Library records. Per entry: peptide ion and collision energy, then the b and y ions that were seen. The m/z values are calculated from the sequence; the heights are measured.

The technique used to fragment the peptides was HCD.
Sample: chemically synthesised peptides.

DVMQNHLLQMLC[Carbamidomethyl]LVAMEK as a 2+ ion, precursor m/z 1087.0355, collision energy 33
147.113 306 y1
215.103 322 b2
276.155 390 y2
346.143 119 b3
407.196 606 y3
474.202 81 b4
478.233 999 y4
540.269 338 b9++
577.301 341 y5
588.245 125 b5
605.789 396 b10++
662.331 174 b11++
690.385 140 y6
725.304 690 b6
742.346 154 b12++
838.388 620 b7
850.416 298 y7
951.472 619 b8
963.500 147 y8
979.988 45 y16++
1029.522 34 y17++
1079.530 771 b9
1094.541 255 y9
1210.571 577 b10
1222.599 200 y10
1323.655 466 b11
1335.683 372 y11
1448.767 245 y12
1483.685 235 b12
1585.826 104 y13
1596.770 141 b13
1695.838 111 b14
1699.869 41 y14
1766.875 59 b15

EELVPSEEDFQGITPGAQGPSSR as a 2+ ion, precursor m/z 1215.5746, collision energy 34
175.119 101 y1
259.092 783 b2
372.177 563 b3
503.257 159 y5
631.316 195 y6
856.427 999 y9
957.475 672 y10
1070.559 140 y11
1127.580 473 y12
1255.639 170 y13
1402.707 152 y14
1959.904 329 y19

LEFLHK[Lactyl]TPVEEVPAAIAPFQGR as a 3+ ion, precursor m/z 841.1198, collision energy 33
175.119 134 y1
243.134 52 b2
302.664 31 y5++
338.182 27 y6++
390.202 17 b3
471.258 18 b7++
514.288 58 y10++
519.785 31 b8++
569.319 28 b9++
604.320 344 y5
633.840 44 b10++
640.345 48 b5
675.357 314 y6
698.361 36 b11++
788.441 169 y7
840.461 106 b6
859.478 173 y8
930.516 120 y9
941.507 319 y17++
941.509 319 b7
1027.568 999 y10
1137.630 73 b9
1255.679 20 y12
1266.673 72 b10
1395.715 151 b11
1494.784 114 b12

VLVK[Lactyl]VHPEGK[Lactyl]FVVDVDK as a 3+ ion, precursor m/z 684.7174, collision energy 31
147.113 353 y1
213.160 931 b2
262.140 328 y2
312.228 31 b3
337.690 6 y6++
361.208 268 y3
374.739 5 b6++
411.224 2 y7++
476.235 304 y4
511.282 4 y8++
512.344 101 b4
575.304 236 y5
611.413 1 b5
616.356 61 b10++
652.840 145 y11++
674.372 174 y6
721.370 273 y12++
739.424 8 b12++
748.472 30 b6
770.904 56 y13++
821.440 124 y7
845.524 5 b7
870.962 381 y14++
896.006 10 b15++
920.496 999 y15++
953.520 15 b16++
977.038 238 y16++
1021.556 18 y8
1078.578 59 y9
1207.620 36 y10
1231.704 9 b10
1304.673 530 y11
1441.732 49 y12
1540.801 28 y13

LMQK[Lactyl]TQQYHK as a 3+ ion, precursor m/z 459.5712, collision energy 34
147.113 999 y1
245.132 79 b2
284.172 372 y2
288.150 184 y4++
402.704 65 y6++
447.235 254 y3
502.762 72 y7++
575.294 232 y4
674.354 103 b5
703.352 122 y5
804.400 506 y6
1004.516 350 y7
1132.575 53 y8

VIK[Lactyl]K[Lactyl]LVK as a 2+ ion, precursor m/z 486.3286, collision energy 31
147.113 402 y1
213.160 270 b2
246.181 217 y2
307.200 1 b4++
359.265 166 y3
380.252 60 y5++
413.276 154 b3
436.794 272 y6++
559.381 244 y4
613.392 134 b4
726.476 60 b5
759.497 999 y5
825.544 11 b6
872.582 449 y6

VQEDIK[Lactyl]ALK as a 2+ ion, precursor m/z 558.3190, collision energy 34
147.113 195 y1
228.134 425 b2
260.197 102 y2
331.234 271 y3
357.177 52 b3
531.350 392 y4
644.434 219 y5
759.461 306 y6
888.504 999 y7
1016.562 69 y8

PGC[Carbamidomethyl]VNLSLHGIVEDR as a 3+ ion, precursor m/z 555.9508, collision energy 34
155.081 167 b2
175.119 334 y1
290.146 246 y2
315.112 252 b3
413.214 410 y7++
414.181 84 b4
419.188 87 y3
469.756 39 y8++
489.745 54 b9++
513.272 65 y9++
518.256 353 b10++
518.257 353 y4
528.224 107 b5
569.814 67 y10++
574.798 26 b11++
626.836 159 y11++
631.341 147 y5
641.308 88 b6
676.370 118 y12++
688.362 999 y6
688.853 13 b13++
728.340 57 b7
746.367 7 b14++
756.385 105 y13++
784.896 257 y14++
825.421 555 y7
841.424 54 b8
938.505 182 y8
978.483 10 b9
1025.537 350 y9
1035.504 24 b10
1138.621 108 y10
1148.588 10 b11
1252.664 128 y11
1351.733 28 y12

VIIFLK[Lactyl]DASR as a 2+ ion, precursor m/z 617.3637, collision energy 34
175.119 221 y1
213.160 566 b2
262.151 41 y2
324.669 9 y5++
326.244 104 b3
333.188 217 y3
381.211 65 y6++
448.215 179 y4
454.745 36 y7++
473.312 32 b4
648.331 421 y5
761.415 613 y6
908.484 999 y7
1021.568 917 y8
1134.652 59 y9